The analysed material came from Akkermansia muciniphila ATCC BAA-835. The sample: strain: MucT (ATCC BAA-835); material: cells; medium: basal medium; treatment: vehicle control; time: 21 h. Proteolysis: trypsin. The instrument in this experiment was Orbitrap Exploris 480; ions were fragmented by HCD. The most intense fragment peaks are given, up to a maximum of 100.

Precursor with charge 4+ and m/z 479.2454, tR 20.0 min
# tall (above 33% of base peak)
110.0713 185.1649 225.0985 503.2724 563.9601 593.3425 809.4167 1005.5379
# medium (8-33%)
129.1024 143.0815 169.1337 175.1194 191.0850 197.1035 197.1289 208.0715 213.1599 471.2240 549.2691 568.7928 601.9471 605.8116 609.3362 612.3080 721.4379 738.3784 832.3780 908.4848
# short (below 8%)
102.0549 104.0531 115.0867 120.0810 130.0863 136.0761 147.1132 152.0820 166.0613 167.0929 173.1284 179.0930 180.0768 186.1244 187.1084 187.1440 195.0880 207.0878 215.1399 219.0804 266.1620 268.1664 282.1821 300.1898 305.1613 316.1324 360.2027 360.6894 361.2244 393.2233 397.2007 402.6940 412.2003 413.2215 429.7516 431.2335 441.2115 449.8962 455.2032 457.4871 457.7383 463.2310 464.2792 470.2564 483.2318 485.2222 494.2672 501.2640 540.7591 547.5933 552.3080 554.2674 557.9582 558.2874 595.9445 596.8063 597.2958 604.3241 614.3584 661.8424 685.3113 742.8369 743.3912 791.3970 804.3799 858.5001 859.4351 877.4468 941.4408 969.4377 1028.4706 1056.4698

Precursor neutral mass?
1912.952 Da; that is (m/z − 1.00728) times 4.

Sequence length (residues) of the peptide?
16 residues long.

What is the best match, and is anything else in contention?
SHPNRDAMFHKLSAFR
Probability correct: 99%
Alternative assignments: nothing close

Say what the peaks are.
y1 175.1194, y3 393.2233, y5 593.3425, y6 721.4379, y6++ 361.2244, y7 858.5001, y7++ 429.7516, y10++ 604.3241, y11++ 661.8424, y14+++ 563.9601, y15++++ 457.4871, b2 225.0985, b8++ 455.2032, b9 1056.4698, b11+++ 441.2115, y2-NH3 305.1613, y4-NH3 463.2310, b2-H2O 207.0878, a2 197.1035, a9 1028.4706, int. PNRD 483.2318, int. PNRDA 554.2674, int. PNRDAM 685.3113, immonium M 104.0531, immonium H 110.0713, immonium F 120.0810, y15++++ 13C 457.7383
Likely interfering peptide: LVSMPVAEGGYGKK/3 at m/z 479.26, with y1 147.1132, b2 213.1599, b3 300.1898, b4 431.2335, y6 609.3362, y7 738.3784, y8 809.4167, y9 908.4848, y10 1005.5379